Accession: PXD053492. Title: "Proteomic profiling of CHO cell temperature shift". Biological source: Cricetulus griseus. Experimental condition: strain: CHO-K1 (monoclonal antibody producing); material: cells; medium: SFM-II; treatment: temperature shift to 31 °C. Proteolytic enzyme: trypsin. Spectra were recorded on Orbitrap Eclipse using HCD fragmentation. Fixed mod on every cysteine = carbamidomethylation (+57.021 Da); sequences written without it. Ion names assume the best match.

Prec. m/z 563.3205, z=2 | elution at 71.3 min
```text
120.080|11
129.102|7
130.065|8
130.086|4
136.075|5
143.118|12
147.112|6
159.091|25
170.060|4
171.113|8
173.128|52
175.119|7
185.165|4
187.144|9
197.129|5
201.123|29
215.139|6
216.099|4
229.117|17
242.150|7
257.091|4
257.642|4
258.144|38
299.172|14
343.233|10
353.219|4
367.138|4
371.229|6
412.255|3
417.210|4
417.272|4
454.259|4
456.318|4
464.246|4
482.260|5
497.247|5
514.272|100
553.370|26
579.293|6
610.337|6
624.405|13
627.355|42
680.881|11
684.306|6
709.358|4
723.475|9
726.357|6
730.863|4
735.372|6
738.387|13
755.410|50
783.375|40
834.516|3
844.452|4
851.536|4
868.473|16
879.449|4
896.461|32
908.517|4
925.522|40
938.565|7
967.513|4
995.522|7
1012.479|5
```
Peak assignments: y1 = 175.12, y5 = 514.27, y5 2+ = 257.64, y6 = 627.36, y7 = 755.41, y9 = 925.52, b2 = 201.12, b3 = 258.14, b4 = 371.23, y5-NH3 = 497.25, y6-NH3 = 610.34, y7-NH3 = 738.39, b4-H2O = 353.22, b5-NH3 = 482.26, a2 = 173.13, a4 = 343.23, internal LG-CO = 143.12, internal LG = 171.11, internal LQ = 242.15, internal GLQ = 299.17, internal LGLQ = 412.26
Suggested sequence: SLGLQLPGGQR - 99%
PTMs: none
Molecular formula: C48H84N16O15
Error: -3.3 ppm
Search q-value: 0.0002
Residues the ladder does not order: S1-L2, P7-Q10